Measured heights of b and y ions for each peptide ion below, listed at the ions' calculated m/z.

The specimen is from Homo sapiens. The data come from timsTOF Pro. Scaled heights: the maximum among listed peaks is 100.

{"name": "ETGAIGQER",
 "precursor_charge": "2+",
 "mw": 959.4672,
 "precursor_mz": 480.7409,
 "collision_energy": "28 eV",
 "peakList": [[831.432,16,"y8"],[730.384,100,"y7"],[673.363,28,"y6"],[602.326,41,"y5"],[489.242,99,"y4"],[432.220,36,"y3"],[304.162,34,"y2"]]}

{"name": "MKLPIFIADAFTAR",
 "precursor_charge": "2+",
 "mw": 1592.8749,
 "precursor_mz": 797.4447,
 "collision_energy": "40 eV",
 "peakList": [[1334.747,54,"y12"],[1221.663,70,"y11"],[1124.610,32,"y10"],[1029.580,49,"b9"],[1011.526,55,"y9"],[864.457,42,"y8"],[843.516,74,"b7"],[751.373,81,"y7"],[730.432,100,"b6"],[680.336,74,"y6"],[583.364,71,"b5"],[565.309,82,"y5"],[373.227,94,"b3"]]}

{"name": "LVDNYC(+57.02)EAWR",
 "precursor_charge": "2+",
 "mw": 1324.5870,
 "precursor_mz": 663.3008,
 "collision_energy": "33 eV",
 "peakList": [[1212.510,25,"y9"],[1113.442,100,"y8"],[998.415,24,"y7"],[894.366,37,"b7"],[884.372,36,"y6"],[721.309,63,"y5"],[561.278,62,"y4"],[361.198,46,"y2"]]}

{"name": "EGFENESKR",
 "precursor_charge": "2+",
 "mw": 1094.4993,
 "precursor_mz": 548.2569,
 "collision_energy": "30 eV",
 "peakList": [[966.464,9,"y8"],[909.442,31,"y7"],[762.374,27,"y6"],[633.331,100,"y5"],[519.289,41,"y4"],[390.246,31,"y3"],[334.140,37,"b3"]]}

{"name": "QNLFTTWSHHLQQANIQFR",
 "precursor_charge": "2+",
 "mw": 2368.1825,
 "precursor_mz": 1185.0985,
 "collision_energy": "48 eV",
 "peakList": [[1365.670,72,"b11"],[1254.670,10,"y10"],[1117.611,28,"y9"],[1115.527,57,"b9"],[1004.527,85,"y8"],[705.357,100,"b6"],[677.373,94,"y5"]]}

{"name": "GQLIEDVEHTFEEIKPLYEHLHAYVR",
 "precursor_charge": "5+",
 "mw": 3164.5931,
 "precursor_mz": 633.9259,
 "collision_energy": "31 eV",
 "peakList": [[1638.911,25,"y13"],[1397.732,27,"y11"],[1141.589,40,"y18^2+"],[1024.532,55,"y8"],[949.002,40,"y15^2+"],[895.490,39,"y7"],[763.417,32,"y12^2+"],[758.431,53,"y6"],[699.830,12,"b12^2+"],[699.370,100,"y11^2+"],[656.325,43,"b6"],[650.844,79,"y10^2+"],[645.347,73,"y5"],[594.301,55,"y9^2+"],[508.288,56,"y4"]]}

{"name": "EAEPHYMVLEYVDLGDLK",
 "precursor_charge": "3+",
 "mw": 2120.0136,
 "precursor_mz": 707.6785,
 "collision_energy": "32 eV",
 "peakList": [[1461.672,26,"b12"],[1362.604,41,"b11"],[1164.615,33,"y10"],[1051.531,12,"y9"],[957.413,21,"b8"],[922.488,31,"y8"],[858.345,25,"b7"],[788.853,48,"b13^2+"],[759.425,6,"y7"],[660.356,77,"y6"],[564.241,100,"b5"],[545.329,13,"y5"],[432.245,58,"y4"],[375.224,38,"y3"]]}